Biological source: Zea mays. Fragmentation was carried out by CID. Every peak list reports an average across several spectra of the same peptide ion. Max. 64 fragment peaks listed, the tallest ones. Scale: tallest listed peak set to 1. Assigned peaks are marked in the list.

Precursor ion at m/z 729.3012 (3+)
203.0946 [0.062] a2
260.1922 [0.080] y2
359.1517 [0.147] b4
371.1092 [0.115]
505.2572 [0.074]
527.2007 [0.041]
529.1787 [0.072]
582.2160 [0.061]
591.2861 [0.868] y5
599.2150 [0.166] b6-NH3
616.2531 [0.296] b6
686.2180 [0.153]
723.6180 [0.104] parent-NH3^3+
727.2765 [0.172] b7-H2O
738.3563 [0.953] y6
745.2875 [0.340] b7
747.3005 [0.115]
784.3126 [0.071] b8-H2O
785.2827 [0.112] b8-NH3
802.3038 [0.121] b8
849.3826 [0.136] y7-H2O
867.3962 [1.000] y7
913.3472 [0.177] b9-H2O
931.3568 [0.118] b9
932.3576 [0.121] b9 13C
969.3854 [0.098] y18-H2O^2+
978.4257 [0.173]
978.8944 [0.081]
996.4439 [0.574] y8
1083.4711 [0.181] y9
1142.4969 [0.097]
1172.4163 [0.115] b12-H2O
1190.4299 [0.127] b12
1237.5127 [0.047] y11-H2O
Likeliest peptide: TEGAEQEGEDGSEEFSEDLK, probability 99%
Modified residues: none
Monoisotopic mass: 2184.8819 Da
Cleavages seen: 11 of 19
Order not shown by the fragments: T1-A4, E5-Q6, D10-G11, S16-D18, L19-K20